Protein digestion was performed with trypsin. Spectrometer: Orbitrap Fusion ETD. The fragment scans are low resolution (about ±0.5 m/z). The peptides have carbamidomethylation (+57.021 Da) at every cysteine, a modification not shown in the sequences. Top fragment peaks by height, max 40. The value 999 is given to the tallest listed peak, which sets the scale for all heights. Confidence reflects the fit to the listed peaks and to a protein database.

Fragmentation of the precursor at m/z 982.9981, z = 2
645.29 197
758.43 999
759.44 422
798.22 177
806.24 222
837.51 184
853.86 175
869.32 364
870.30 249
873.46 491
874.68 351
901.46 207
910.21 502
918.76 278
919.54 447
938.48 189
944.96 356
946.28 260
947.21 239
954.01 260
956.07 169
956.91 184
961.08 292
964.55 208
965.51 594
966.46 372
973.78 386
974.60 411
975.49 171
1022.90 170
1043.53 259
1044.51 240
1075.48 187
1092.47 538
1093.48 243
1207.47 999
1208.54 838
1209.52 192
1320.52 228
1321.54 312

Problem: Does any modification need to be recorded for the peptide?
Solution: No, there is none to report.

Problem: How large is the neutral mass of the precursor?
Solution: It comes to 1963.982 Da, via (m/z − 1.00728) × 2.

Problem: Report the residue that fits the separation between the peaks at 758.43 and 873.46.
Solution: That is a gap of 115.03, so it matches aspartate (D) (residue mass 115.03).

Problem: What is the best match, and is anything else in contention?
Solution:
* KLENCNYAVDLGKNQAK | confident, 99%

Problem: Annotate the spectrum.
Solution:
758.43 y7
873.46 y8 +D
1043.53 y10 +AV
1092.47 b9
1207.47 b10 +D
1075.48 b9-NH3
645.29 b5 or y6
1320.52 b11 or y12
973.78 parent-H2O++
759.44 y7 isotope
1093.48 b9 isotope
1208.54 b10 isotope

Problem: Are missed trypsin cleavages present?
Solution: Yes: after K1 and K13 (2 in all).

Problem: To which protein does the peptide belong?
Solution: Plastin-2 (Lcp1, Q61233), residues 456 to 472.

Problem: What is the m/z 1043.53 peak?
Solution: m/z 1043.53 is y10: the last 10 residues (AVDLGKNQAK), charge 1+.